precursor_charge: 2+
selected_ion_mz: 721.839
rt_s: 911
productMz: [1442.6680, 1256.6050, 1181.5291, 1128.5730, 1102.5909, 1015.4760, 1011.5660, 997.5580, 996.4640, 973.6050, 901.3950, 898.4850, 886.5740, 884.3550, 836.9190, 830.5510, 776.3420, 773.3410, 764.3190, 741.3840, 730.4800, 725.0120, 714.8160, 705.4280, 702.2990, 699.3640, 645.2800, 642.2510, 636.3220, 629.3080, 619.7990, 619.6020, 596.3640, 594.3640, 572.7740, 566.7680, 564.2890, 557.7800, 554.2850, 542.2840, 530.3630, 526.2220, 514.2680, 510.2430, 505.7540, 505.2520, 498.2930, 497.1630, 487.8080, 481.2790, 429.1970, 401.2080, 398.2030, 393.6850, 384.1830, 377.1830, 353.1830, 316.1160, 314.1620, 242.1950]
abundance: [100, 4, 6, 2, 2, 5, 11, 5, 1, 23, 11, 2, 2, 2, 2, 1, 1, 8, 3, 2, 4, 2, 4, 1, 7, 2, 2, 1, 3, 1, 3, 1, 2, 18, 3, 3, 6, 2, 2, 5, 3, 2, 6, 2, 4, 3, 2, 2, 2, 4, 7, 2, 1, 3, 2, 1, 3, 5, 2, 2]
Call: DAELIQAGHMDSR [confident, 99%]
Molecular formula: C58H95N19O22S
Monoisotopic mass: 1441.6620 Da
Backbone bonds with an ion: 9 of 12
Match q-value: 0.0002
Residues the ladder does not order: D1-A2, H9-M10, S12-R13
Fragment ions:
316.12	b3
377.18	y3
401.21	a4
429.20	b4
542.28	b5
564.29	y10 2+
619.80	y11-H2O 2+
645.28	y5
702.30	y6
741.38	b7
773.34	y7
884.36	y8-NH3
901.40	y8
996.46	y9-H2O
1181.53	b11
1256.61	y11
1442.67	precursor

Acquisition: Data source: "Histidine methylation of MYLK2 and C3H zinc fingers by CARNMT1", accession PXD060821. The study covers Caenorhabditis elegans and Homo sapiens. Acetone-precipitated or gel-excised proteins, reduced/alkylated, trypsin or Lys-C digested, ZipTip C18 cleanup; nanoElute C18 Aurora column, 30 min gradient, timsTOF Pro DDA top 10. Recorded for this sample: strain: Flp-In T-REx 293 (HEK293-derived). The proteins underwent trypsin digestion. For these measurements the instrument was timsTOF Pro.